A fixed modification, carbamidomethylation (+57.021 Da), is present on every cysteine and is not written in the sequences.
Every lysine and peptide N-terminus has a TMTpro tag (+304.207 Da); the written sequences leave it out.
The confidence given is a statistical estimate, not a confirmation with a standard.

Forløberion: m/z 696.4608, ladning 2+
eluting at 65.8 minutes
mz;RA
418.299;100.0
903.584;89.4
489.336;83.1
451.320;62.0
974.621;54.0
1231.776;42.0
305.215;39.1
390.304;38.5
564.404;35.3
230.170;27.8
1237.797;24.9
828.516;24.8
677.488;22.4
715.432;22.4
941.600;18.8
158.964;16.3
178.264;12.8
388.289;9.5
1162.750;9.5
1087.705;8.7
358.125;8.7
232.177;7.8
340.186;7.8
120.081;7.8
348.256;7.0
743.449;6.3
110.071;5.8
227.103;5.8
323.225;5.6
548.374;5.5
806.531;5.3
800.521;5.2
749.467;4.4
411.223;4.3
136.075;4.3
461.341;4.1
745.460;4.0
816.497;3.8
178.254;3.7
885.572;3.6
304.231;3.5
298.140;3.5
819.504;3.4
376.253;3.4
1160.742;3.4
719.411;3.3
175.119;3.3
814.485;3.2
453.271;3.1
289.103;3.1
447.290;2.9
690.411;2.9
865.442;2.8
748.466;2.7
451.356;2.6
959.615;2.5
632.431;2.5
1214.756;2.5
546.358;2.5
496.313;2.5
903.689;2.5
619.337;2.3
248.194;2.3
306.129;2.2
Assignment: IAPEILK
Confidence: moderate
Not ruled out: LAPEILK, very low
Observed mass: 1390.907 Da
Fragment matches for the first candidate: 227.103 -> internal PE, 298.140 -> internal APE, 305.215 -> whole tag, 340.186 -> internal PEI, 390.304 -> a1, 411.223 -> internal APEI, 418.299 -> b1, 451.320 -> y1, 453.271 -> internal PEIL, 461.341 -> a2, 489.336 -> b2, 564.404 -> y2, 677.488 -> y3, 715.432 -> b4, 800.521 -> a5, 806.531 -> y4, 828.516 -> b5, 885.572 -> y5-H2O, 903.584 -> y5, 941.600 -> b6, 974.621 -> y6

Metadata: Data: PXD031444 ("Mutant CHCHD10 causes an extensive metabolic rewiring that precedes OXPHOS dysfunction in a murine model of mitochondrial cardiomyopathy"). In terms of species, the sample is from Mus musculus. The digestion used trypsin. The mass spectrometer used was Orbitrap Fusion Lumos, with HCD as the fragmentation method.